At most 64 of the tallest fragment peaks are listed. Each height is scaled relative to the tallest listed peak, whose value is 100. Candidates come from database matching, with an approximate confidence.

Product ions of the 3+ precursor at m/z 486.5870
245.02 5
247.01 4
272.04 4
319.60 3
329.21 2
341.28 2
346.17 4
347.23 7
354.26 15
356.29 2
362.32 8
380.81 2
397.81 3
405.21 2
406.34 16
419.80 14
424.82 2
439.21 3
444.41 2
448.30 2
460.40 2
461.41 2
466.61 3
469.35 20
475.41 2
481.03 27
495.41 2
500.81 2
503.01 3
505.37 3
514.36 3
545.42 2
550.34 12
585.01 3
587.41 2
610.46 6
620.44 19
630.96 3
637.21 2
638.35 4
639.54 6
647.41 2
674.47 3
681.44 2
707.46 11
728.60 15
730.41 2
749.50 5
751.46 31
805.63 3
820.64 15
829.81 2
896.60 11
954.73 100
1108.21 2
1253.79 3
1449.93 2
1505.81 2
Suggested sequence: MGHAGAIISGNSGTGK, very likely
Modifications: none
Formula: C59H100N20O21S
Calculated monoisotopic mass: 1456.7093 Da
Precursor error: +20.5 ppm
Intensity explained: 36%
Cleavages seen: 7 of 15
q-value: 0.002
From protein: Succinate--CoA ligase [ADP-forming] subunit alpha (sucD, A0A975GFM0)
Organism: Desulfonema limicola
Observed mass: 1456.739 Da
Residues whose order the peaks leave open: M1-G5, A6-I7, G13-K16
Peak labels: 354.26 (y8 2+), 362.32 (y4), 419.80 (b9 2+), 448.30 (b10 2+), 481.03 (parent-H2O 3+), 503.01 (y11 2+), 505.37 (b11 2+), 610.46 (a7), 620.44 (y7), 638.35 (b7), 647.41 (b15-H2O 2+), 707.46 (y8), 751.46 (b8), 820.64 (y9)

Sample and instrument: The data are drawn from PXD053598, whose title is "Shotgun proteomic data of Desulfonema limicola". Sample organism: Desulfonema limicola str. Jadebusen. Sample details: strain: Jadebusen; material: cells; extract: whole-cell urea/thiourea lysate, tryptic in-solution digest (shotgun). The sample was digested using trypsin. Data acquired on Bruker Daltonics amaZon series. Fragment m/z values are accurate only to about 0.5.